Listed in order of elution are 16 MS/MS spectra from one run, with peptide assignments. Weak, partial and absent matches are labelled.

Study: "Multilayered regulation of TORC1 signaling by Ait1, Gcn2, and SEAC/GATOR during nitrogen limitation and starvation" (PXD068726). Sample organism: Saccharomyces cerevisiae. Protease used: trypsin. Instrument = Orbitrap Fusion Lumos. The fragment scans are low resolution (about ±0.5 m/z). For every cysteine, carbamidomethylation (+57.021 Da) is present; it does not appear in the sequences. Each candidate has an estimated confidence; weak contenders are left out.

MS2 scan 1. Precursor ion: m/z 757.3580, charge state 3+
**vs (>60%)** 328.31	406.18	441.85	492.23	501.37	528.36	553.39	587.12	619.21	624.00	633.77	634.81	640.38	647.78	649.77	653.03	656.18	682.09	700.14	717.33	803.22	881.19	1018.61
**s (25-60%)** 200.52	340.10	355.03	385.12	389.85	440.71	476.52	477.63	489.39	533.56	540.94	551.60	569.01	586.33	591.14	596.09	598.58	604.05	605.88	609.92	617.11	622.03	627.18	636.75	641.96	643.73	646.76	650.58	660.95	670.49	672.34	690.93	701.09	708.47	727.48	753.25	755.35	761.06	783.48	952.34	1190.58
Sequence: RS[Phospho]NSDLQAQTASQSQSPEKK
Confidence: 0.60
Other contenders: RSNS[Phospho]DLQAQTASQSQSPEKK 0.25
Positional isomers that this scan does not fully resolve.
Fragment matches for the leading candidate:
ion	m/z
b5	640.38
y4	501.37
y9	1018.61
y11++	596.09
y11	1190.58
b9++	540.94
b12++	670.49
b11++	627.18
b6	753.25
b8	952.34

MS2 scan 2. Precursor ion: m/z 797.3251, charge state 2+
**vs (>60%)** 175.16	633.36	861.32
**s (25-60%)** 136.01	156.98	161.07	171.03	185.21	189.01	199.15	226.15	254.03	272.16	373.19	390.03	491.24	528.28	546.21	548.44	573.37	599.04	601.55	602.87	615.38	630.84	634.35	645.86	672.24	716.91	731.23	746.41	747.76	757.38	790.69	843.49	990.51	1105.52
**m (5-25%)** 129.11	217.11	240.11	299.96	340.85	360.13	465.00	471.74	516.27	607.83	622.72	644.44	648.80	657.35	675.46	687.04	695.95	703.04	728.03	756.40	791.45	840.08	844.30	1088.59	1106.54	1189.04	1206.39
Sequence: STTTDEDLSSS[Phospho]QSR
Confidence: 0.55
Other contenders: STTTDEDLSSSQS[Phospho]R 0.20; STTTDEDLSS[Phospho]SQSR 0.20
Positional isomers that this scan does not fully resolve.
Fragment matches for the leading candidate:
ion	m/z
y6-H3PO4	633.36
y8-H3PO4	861.32
y1	175.16
y5-H3PO4	546.21
y7-H3PO4	746.41
y10-H3PO4	1105.52
b2	189.01
b3-H2O	272.16
y6	731.23
y6-H3PO4 13C	634.35
b2-H2O	171.03
a2	161.07
b4-H2O or y3-NH3	373.19
y1-H2O	156.98
y3	390.03
y9-H3PO4	990.51
y9	1088.59
y11-H3PO4	1206.39

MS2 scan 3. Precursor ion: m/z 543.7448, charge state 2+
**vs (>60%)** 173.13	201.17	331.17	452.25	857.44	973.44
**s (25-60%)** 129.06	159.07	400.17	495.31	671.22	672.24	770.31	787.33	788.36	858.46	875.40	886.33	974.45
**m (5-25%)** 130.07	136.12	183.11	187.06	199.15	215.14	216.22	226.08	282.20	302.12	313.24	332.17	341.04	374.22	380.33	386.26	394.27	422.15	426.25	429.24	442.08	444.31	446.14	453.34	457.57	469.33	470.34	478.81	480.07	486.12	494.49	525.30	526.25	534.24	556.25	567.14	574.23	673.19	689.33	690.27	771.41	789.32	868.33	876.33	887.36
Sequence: ISVDSSS[Phospho]PSK
Confidence: 0.90
Other contenders: none found
Fragment matches:
ion	m/z
b2	201.17
a2	173.13
y3	331.17
y9	973.44
y7	787.33
y8	886.33
y6	672.24
y9 13C	974.45
y9-H3PO4	875.40
y1-H2O	129.06
y4-H3PO4	400.17
y7-H3PO4	689.33
b2-H2O	183.11
y3-H2O	313.24
y8 13C	887.36
y6-H3PO4	574.23
b3-H2O	282.20
y6 13C	673.19
y9-H3PO4 13C	876.33
y7-H3PO4 13C	690.27
y7++	394.27
y8-H2O	868.33

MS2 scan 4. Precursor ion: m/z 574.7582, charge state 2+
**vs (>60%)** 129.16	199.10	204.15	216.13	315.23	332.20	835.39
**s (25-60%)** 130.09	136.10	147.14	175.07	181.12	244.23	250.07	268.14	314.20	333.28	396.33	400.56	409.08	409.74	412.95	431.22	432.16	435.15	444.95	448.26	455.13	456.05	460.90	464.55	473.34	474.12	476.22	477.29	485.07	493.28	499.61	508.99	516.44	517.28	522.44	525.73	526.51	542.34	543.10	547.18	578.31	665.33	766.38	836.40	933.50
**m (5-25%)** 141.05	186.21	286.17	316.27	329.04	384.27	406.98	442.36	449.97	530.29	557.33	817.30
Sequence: SQS[Phospho]TSFVQGK
Confidence: 0.98
Other contenders: none found
Fragment matches:
ion	m/z
y2	204.15
b2	216.13
y8-H3PO4	835.39
y3	332.20
b2-NH3	199.10
y7	766.38
y6	665.33
y4	431.22
y3-H2O	314.20
precursor-H3PO4++	525.73
y5	578.31
y1	147.14
y8	933.50
y8-H3PO4 13C	836.40
y2-H2O	186.21
b7	817.30

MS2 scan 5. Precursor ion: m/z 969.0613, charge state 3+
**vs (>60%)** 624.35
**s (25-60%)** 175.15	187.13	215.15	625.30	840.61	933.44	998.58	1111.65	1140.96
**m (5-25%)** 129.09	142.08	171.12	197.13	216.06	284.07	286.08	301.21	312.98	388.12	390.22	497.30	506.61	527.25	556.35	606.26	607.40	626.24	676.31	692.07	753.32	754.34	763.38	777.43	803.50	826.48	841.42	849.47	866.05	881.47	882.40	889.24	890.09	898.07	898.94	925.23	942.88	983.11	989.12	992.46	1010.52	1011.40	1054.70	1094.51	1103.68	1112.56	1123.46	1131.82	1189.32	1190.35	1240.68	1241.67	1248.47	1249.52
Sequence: ITS[Phospho]QGDLEADGSS[Phospho]DEETEQEPHSKR
Confidence: 0.50
Other contenders: ITSQGDLEADGS[Phospho]S[Phospho]DEETEQEPHSKR 0.20; ITS[Phospho]QGDLEADGS[Phospho]SDEETEQEPHSKR 0.15; IT[Phospho]SQGDLEADGSS[Phospho]DEETEQEPHSKR 0.10
Positional isomers that this scan does not fully resolve.
Fragment matches for the leading candidate:
ion	m/z
y5	624.35
a2	187.13
b21-H3PO4++	1140.96
y9	1111.65
y1	175.15
y5 13C	625.30
b2	215.15
y6	753.32
b2-H2O	197.13
y3	390.22
y10	1240.68
y7	881.47
b3-H3PO4 or b5++	284.07
y13-H3PO4++ or b7-H2O	777.43
y8	1010.52
y4	527.25
y10 13C	1241.67
y9-NH3	1094.51
y8 13C	1011.40
y6 13C	754.34
y8-H2O	992.46
y13++ or b8-H3PO4	826.48

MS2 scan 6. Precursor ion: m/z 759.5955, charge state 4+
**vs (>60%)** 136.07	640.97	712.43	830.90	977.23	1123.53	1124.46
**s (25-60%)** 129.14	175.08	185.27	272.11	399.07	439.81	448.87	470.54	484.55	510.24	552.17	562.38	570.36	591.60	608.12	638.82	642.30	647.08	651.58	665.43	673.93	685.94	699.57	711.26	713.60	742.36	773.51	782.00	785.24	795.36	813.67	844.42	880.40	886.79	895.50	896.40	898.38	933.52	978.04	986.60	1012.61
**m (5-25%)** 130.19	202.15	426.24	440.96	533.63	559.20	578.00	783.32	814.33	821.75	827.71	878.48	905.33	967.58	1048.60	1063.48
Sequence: KGLAEAAATTAYEDSES[Phospho]HPQIEEQSHR
Confidence: 0.65
Other contenders: KGLAEAAATTAYEDS[Phospho]ESHPQIEEQSHR 0.35
Positional isomers that this scan does not fully resolve.
Fragment matches for the leading candidate:
ion	m/z
imm Y	136.07
y9	1123.53
y14-H3PO4++	830.90
y9 13C	1124.46
b8	712.43
y6	785.24
y15-H3PO4++	895.50
y13-H3PO4++	773.51
y9++	562.38
y17-H3PO4++	1012.61
b6	570.36
y4-NH3	510.24
y3	399.07
y7	898.38
b9-H2O	795.36
y11-H3PO4++	665.43
b8 13C	713.60
y1	175.08
b11-H2O	967.58

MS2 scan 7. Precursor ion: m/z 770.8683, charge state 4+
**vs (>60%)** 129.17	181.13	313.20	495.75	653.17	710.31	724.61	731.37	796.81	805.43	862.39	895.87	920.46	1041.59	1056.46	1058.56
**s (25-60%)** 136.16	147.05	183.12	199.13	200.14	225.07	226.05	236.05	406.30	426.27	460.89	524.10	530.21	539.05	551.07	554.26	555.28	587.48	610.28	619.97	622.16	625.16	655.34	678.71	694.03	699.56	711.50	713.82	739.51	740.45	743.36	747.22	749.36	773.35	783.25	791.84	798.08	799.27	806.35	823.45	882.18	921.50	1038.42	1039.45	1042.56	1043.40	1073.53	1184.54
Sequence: HSQEQNSSSAKPSQIPTVSS[Phospho]PLGFEETK
Confidence: 0.55
Other contenders: HSQEQNSSSAKPSQIPTVS[Phospho]SPLGFEETK 0.20; HSQEQNSSSAKPS[Phospho]QIPTVSSPLGFEETK 0.10; HSQEQNSSSAKPSQIPT[Phospho]VSSPLGFEETK 0.10
Positional isomers that this scan does not fully resolve.
Fragment matches for the leading candidate:
ion	m/z
y6	710.31
y8	920.46
b10	1056.46
b15++	805.43
y5	653.17
b5	610.28
b2	225.07
b7++	406.30
y1	147.05
y6 13C	711.50
b11	1184.54
y7	823.45
y8 13C	921.50

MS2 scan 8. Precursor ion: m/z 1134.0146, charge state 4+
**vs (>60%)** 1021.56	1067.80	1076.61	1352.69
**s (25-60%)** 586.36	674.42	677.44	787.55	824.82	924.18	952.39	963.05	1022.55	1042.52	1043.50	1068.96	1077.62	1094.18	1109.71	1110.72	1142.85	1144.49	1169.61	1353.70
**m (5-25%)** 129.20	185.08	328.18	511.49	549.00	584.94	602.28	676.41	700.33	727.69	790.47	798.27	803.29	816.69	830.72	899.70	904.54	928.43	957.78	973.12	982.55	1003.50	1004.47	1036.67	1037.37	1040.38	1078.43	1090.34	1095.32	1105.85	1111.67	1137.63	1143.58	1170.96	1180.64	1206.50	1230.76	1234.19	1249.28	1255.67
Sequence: [Acetyl]-S[Phospho]DTEKDKDVPM[Oxidation]VDSHEATEEPPTTSTNTPSFPHLAQEQAK
Confidence: 0.50
Other contenders: [Acetyl]-SDT[Phospho]EKDKDVPM[Oxidation]VDSHEATEEPPTTSTNTPSFPHLAQEQAK 0.35
Positional isomers that this scan does not fully resolve.
Fragment matches for the leading candidate:
ion	m/z
y9	1021.56
y20++	1076.61
y12	1352.69
b20-H3PO4++	1142.85
y9 13C	1022.55
y6	674.42
precursor-H3PO4++++	1109.71
b9-H3PO4	1042.52
y7	787.55
y12 13C	1353.70
b9-H3PO4 13C	1043.50
y5-NH3	586.36
b17-H3PO4++	963.05
y1-H2O	129.20
y9-NH3	1004.47
b6-H3PO4	700.33
y13++	727.69
y10++	584.94
y11	1255.67
b6	798.27
y25+++	904.54
y9++	511.49
b3-H3PO4 or y3-H2O	328.18

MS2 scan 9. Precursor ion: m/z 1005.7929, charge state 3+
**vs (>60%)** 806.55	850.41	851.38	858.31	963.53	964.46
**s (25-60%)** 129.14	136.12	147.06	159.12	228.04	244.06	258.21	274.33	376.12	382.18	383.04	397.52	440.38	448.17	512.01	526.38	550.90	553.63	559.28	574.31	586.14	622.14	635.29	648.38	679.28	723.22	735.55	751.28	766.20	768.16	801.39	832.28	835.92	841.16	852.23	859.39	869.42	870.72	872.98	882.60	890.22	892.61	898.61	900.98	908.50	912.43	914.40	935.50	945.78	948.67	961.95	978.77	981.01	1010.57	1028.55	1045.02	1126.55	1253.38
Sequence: KVAASET[Phospho]FTATSEDDQQYIVESSEATK
Confidence: 0.25
Other contenders: KVAASETFTATS[Phospho]EDDQQYIVESSEATK 0.20; KVAASETFTAT[Phospho]SEDDQQYIVESSEATK 0.20; KVAAS[Phospho]ETFTATSEDDQQYIVESSEATK 0.15
Positional isomers that this scan does not fully resolve.
Fragment matches for the leading candidate:
ion	m/z
y9	963.53
y8	850.41
y1-H2O	129.14
y7	751.28
y1	147.06
imm Y	136.12
y10	1126.55
y4	448.17
b8	914.40
b15-H3PO4++	768.16
b17++	945.78
y6	622.14

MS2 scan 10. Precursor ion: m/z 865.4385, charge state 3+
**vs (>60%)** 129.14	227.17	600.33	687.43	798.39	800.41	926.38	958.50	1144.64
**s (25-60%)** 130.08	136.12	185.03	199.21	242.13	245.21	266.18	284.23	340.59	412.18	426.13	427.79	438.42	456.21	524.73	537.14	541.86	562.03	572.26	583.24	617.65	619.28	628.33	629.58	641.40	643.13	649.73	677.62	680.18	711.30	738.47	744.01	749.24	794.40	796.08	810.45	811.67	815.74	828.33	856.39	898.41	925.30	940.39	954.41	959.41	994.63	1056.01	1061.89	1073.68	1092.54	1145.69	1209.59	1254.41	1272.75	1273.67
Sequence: KSS[Phospho]ISSQGAPSVLQADGTISPNLTR
Confidence: 0.25
Other contenders: KSSISS[Phospho]QGAPSVLQADGTISPNLTR 0.25; KSSIS[Phospho]SQGAPSVLQADGTISPNLTR 0.25; KS[Phospho]SISSQGAPSVLQADGTISPNLTR 0.20
Positional isomers that this scan does not fully resolve.
Fragment matches for the leading candidate:
ion	m/z
y6	687.43
y9	958.50
b9	926.38
y5	600.33
y11	1144.64
b7	798.39
y7	800.41
b19++	954.41
y9 13C	959.41
y10	1073.68
y12	1272.75
b5	583.24
y11 13C	1145.69
b11-H2O	1092.54
y12 13C	1273.67
b12	1209.59

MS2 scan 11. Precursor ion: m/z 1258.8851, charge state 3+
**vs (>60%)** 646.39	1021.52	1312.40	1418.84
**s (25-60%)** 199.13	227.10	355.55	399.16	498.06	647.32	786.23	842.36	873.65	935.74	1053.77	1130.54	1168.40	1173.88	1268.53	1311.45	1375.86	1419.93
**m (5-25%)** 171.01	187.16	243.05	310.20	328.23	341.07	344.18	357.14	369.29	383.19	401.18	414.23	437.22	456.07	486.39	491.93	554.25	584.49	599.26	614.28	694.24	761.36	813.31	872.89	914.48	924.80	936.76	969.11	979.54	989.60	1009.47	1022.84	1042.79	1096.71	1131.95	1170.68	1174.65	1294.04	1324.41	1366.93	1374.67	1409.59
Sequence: VAS[Phospho]EETLESQSSTSSMGIRPESSFNYEDASNQAR
Confidence: 0.20
Other contenders: VASEETLES[Phospho]QSSTSSMGIRPESSFNYEDASNQAR 0.20; VASEET[Phospho]LESQSSTSSMGIRPESSFNYEDASNQAR 0.15; VASEETLESQS[Phospho]STSSMGIRPESSFNYEDASNQAR 0.10
Positional isomers that this scan does not fully resolve.
Fragment matches for the leading candidate:
ion	m/z
y6	646.39
y26++	1418.84
y24++	1311.45
y21++	1173.88
y6 13C	647.32
b2	171.01
y10++	584.49
y7	761.36
b6-H3PO4	599.26
a3	310.20
b4-H3PO4	369.29

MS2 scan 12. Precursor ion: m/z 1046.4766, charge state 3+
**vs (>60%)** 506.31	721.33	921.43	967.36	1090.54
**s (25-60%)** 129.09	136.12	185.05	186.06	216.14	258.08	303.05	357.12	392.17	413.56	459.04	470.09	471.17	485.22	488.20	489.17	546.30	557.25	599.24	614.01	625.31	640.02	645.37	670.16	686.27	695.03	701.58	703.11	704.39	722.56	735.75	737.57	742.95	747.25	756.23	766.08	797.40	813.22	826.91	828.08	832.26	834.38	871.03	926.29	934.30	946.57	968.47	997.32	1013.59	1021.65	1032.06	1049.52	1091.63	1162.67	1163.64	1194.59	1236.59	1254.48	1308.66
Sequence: NADSAPCVNQLNSDS[Phospho]PPQLQSLSQNGTSK
Confidence: 0.70
Other contenders: NADSAPCVNQLNS[Phospho]DSPPQLQSLSQNGTSK 0.15; NADS[Phospho]APCVNQLNSDSPPQLQSLSQNGTSK 0.05
Positional isomers that this scan does not fully resolve.
Fragment matches for the leading candidate:
ion	m/z
y7	721.33
y9	921.43
y5	506.31
b2	186.06
y14++	742.95
y4	392.17
y1-H2O	129.09
y8	834.38
precursor-H3PO4+++	1013.59
y11	1162.67
y10	1049.52
b13++	686.27
b5	459.04
y7-NH3	704.39

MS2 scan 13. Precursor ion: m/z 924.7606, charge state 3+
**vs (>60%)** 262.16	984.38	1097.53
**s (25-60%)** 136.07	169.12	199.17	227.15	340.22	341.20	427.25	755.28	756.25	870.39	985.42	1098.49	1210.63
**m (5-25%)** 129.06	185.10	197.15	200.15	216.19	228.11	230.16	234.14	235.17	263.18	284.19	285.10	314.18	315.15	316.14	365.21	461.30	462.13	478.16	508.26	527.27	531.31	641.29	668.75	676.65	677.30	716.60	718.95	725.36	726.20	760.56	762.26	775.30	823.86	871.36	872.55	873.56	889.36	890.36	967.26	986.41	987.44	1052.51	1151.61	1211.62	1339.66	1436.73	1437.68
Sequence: SKS[Phospho]FVGTAEYVSPELLNDNYTDSR
Confidence: 0.90
Other contenders: SKSFVGT[Phospho]AEYVSPELLNDNYTDSR 0.05
Positional isomers that this scan does not fully resolve.
Fragment matches for the leading candidate:
ion	m/z
y2	262.16
y8	984.38
y9	1097.53
imm Y	136.07
y6	755.28
y8 13C	985.42
y9 13C	1098.49
y10	1210.63
b2-NH3	199.17
y7	870.39
y6 13C	756.25
y5	641.29
y4	478.16
b2	216.19
y12++	718.95
y12	1436.73
y4-NH3	461.30
b9-H3PO4	889.36
y12 13C	1437.68
y10 13C	1211.62
b9	987.44
b11-H3PO4	1151.61
y13++	762.26
b5-H3PO4	531.31
b10-H3PO4	1052.51
b3-H3PO4	285.10
b12++	668.75
b3-H2O	365.21
y11	1339.66
b9-H3PO4 13C	890.36

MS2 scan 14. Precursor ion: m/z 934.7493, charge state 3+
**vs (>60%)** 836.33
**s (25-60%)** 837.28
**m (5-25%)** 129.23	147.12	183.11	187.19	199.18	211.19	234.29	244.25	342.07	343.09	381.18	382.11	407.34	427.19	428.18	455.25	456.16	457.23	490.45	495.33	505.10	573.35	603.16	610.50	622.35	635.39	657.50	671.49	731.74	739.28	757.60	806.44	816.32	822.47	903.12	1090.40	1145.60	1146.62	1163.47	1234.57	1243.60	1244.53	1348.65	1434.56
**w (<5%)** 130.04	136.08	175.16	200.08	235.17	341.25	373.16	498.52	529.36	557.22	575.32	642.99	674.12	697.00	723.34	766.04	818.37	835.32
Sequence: RNDGNTSASDTDNIPLLT[Phospho]PINS[Phospho]GNR
Confidence: 0.99
Other contenders: none found
Fragment matches:
ion	m/z
b16++	836.33
y10-H3PO4	1146.62
y11-H3PO4++	622.35
y11-H3PO4	1243.60
y7-H3PO4	739.28
b12	1234.57
b13	1348.65
b21++	1145.60
y4-H2O	495.33
a1	129.23
y11++	671.49
b8	816.32
b5	557.22
y6-NH3	723.34
y1	175.16

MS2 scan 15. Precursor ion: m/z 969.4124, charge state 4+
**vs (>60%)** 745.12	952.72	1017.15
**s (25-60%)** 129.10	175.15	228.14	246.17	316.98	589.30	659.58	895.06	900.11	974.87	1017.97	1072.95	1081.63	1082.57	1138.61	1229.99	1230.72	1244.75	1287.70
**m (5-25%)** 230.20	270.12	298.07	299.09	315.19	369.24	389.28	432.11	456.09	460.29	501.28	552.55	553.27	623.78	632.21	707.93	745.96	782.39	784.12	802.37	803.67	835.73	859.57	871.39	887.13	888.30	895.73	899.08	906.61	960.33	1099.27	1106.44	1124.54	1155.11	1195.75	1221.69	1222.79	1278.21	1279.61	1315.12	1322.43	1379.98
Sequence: SSAAASDNDSIDAIS[Phospho]DLEEDANDGLVDRDEDEGVER
Confidence: 0.65
Other contenders: SSAAAS[Phospho]DNDSIDAISDLEEDANDGLVDRDEDEGVER 0.20; SSAAASDNDS[Phospho]IDAISDLEEDANDGLVDRDEDEGVER 0.10
Positional isomers that this scan does not fully resolve.
Fragment matches for the leading candidate:
ion	m/z
y13++	745.12
y18++	1017.15
y25+++ or y17++	952.72
y16++	895.06
y19++	1081.63
b3-H2O	228.14
y5	589.30
b3	246.17
y1	175.15
b25-H3PO4++ or y22-H3PO4++	1229.99
y15++	859.57
a12	1106.44
y14++ or b9-NH3	802.37
y4	460.29
y21++	1195.75

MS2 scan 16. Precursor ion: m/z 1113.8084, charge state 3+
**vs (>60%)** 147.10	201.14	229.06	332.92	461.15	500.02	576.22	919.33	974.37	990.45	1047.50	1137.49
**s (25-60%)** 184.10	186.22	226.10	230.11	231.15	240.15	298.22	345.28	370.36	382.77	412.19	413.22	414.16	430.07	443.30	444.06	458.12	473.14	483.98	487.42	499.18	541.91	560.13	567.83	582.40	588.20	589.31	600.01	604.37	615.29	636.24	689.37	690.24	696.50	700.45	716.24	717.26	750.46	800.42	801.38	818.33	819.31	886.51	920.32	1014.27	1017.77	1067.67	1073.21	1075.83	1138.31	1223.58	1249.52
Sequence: EVSNSTVDADNGAS[Phospho]DFEAGQQFATELDQGEK
Confidence: 0.65
Other contenders: EVS[Phospho]NSTVDADNGASDFEAGQQFATELDQGEK 0.10; EVSNS[Phospho]TVDADNGASDFEAGQQFATELDQGEK 0.05
Positional isomers that this scan does not fully resolve.
Fragment matches for the leading candidate:
ion	m/z
y4	461.15
y8	919.33
y5	576.22
y9	990.45
y1	147.10
y10	1137.49
b2	229.06
a2	201.14
y6	689.37
b7	717.26
y8 13C	920.32
b4	430.07
y7	818.33
y19++	1075.83
y10 13C	1138.31